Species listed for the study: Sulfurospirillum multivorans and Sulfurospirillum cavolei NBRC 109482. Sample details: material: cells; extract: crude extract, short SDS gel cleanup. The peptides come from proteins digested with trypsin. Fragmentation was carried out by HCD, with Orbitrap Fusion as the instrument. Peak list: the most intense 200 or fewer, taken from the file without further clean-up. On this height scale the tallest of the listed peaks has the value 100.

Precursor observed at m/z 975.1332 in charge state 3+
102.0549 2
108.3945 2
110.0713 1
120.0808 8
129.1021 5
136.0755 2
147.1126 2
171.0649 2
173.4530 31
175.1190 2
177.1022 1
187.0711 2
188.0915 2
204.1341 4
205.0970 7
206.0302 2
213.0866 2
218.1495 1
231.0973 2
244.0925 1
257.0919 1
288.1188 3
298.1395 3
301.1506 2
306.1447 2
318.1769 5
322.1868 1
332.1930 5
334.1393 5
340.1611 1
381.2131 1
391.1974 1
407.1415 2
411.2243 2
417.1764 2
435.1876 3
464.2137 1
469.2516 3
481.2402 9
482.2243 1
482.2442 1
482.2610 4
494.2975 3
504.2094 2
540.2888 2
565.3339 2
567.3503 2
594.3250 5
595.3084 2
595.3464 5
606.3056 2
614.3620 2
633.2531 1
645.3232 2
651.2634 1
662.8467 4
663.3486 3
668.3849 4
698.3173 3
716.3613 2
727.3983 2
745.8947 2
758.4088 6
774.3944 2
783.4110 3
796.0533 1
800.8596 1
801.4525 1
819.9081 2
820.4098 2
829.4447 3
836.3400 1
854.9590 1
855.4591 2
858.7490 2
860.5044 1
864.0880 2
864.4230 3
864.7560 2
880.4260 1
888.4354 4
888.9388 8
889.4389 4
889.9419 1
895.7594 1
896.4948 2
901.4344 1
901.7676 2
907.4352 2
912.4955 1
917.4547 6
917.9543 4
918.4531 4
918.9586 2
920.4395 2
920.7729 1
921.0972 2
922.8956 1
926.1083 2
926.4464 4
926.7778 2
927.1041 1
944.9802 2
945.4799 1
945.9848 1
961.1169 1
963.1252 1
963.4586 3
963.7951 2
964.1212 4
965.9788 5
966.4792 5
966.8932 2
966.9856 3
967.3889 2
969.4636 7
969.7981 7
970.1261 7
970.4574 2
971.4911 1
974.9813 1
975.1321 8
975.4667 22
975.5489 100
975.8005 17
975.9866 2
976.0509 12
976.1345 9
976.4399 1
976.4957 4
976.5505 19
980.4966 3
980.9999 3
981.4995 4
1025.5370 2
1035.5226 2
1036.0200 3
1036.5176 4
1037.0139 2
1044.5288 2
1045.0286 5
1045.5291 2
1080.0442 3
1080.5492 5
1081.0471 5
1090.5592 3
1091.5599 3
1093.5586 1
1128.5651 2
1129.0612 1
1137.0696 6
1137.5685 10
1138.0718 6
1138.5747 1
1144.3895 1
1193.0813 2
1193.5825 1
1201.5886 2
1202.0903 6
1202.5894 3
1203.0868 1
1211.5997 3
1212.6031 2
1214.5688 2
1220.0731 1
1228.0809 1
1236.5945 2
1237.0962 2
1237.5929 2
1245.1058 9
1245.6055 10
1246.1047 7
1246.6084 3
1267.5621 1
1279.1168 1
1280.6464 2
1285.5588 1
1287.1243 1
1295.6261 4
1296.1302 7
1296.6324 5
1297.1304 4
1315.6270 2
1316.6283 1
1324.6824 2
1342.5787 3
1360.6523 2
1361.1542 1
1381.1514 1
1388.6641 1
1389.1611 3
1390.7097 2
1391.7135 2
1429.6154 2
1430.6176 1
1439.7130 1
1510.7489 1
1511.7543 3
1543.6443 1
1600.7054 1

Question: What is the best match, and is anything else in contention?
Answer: FGETSENAQAIHQADLGEEIDKAHNAK (confidence 99%)

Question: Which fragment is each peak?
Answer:
precursor 3+ 13C 975.47
precursor 3+ 13C2 975.80
y23 2+ 13C 1245.61
y21 2+ 13C 1137.57
y23 2+ 1245.11
precursor 3+ 13C3 976.13
immonium F 120.08
precursor 3+ 975.13
y16 2+ 13C 888.94
b2 205.10
y24 2+ 13C 1296.13
y23 2+ 13C2 1246.10
precursor-NH3 3+ 969.46
precursor-NH3 3+ 13C 969.80
precursor-NH3 3+ 13C2 970.13
y21 2+ 1137.07
y21 2+ 13C2 1138.07
y1-H2O 129.10
y20 2+ 13C 1080.55
b3 334.14
y24 2+ 13C2 1296.63
y3 332.19
y20 2+ 13C2 1081.05
y16 2+ 13C2 889.44
y26 3+ 13C 926.45
y18 2+ 13C2 981.50
y19-NH3 2+ 13C 1036.52
y24 2+ 13C3 1297.13
y24 2+ 1295.63
y6 668.38
y12 2+ 662.85
y16 2+ 888.44
int. GET 288.12
b13-H2O 2+ 698.32
y4 469.25
y11 1211.60
y7 783.41
y24 3+ 13C 864.42
b4 435.19
y18 2+ 13C 981.00
y18 2+ 980.50
y23 2+ 13C3 1246.61
y12 2+ 13C 663.35
y19-NH3 2+ 1036.02
y26 2+ 13C 1389.16
y20 2+ 1080.04
y11 13C 1212.60
precursor-NH3 3+ 13C3 970.46
y26 3+ 13C2 926.78
y22 2+ 1201.59
y1 147.11
y12 1324.68
y15 2+ 13C 820.41
y5 540.29
y8 896.49
y11 2+ 606.31
a3 306.14
y23-NH3 2+ 13C 1237.10
b5-H2O 504.21
y23-NH3 2+ 1236.59
y17 2+ 944.98
y26 3+ 926.11
y22-NH3 2+ 1193.08
y9 1025.54
y19 2+ 1044.53
y19-H2O 2+ 1035.52
y15 2+ 819.91
b4-H2O 417.18
y23-NH3 2+ 13C2 1237.59
y24 3+ 864.09
y24 3+ 13C2 864.76
immonium E 102.05
y19-NH3 2+ 13C2 1037.01
b23 2+ 1228.08
immonium H 110.07
y16 2+ 13C3 889.94
y17 2+ 13C2 945.98
y17 2+ 13C 945.48
b12-H2O 1267.56
y18-H2O 2+ 971.49
y26 2+ 1388.66
y24-NH3 2+ 1287.12
y21 2+ 13C3 1138.57
y26 3+ 13C3 927.10
y14 1510.75
b6 651.26
b8 836.34
y2 218.15
b6-H2O 633.25
y13 1439.71
a2 177.10
y22-NH3 2+ 13C 1193.58
int. AIH 322.19